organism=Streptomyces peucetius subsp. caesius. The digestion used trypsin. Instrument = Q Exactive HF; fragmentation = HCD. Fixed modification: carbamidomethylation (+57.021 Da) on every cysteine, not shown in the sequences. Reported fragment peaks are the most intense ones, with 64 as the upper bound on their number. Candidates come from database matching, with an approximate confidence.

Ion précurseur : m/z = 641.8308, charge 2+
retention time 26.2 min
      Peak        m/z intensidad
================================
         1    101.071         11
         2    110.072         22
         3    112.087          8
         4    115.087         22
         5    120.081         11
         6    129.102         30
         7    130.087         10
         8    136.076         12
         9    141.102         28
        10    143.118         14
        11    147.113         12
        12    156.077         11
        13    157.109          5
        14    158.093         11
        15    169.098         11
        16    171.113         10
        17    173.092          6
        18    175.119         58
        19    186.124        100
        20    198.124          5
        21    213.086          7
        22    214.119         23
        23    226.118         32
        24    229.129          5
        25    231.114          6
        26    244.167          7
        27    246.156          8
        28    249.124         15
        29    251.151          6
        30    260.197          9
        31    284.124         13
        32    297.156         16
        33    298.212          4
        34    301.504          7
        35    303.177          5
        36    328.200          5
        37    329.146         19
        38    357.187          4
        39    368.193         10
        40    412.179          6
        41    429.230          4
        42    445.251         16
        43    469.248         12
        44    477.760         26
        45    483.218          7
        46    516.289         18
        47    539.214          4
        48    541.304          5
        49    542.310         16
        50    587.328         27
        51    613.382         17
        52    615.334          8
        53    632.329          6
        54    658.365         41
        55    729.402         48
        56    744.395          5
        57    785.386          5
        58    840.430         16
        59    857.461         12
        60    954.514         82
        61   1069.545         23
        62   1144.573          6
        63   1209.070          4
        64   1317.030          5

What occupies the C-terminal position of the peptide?
Arginine, symbol R.

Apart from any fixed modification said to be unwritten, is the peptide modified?
None.

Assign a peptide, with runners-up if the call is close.
AAADHTLTGAQAR (confidence 99%)

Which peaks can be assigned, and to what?
186.124 a3 | 954.514 y9 | 175.119 y1 | 477.760 y9(2+) | 214.119 b3 | 1069.545 y10 | 110.072 imm(H) | 115.087 a2 | 329.146 b4 | 445.251 y4 | 469.248 y9-NH3(2+) | 101.071 imm(Q) | 158.093 y1-NH3 | 112.087 imm(R-NH3) | 246.156 y2 | 229.129 y2-NH3 | 157.109 y1-H2O | 357.187 y3-NH3

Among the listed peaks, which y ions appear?
y1, y2, y4, y9 and y10.

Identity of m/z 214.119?
m/z 214.119: b3, the first 3 residues (AAA), charge 1+.

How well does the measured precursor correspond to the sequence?
Computed m/z 641.8286, giving +3.5 ppm error.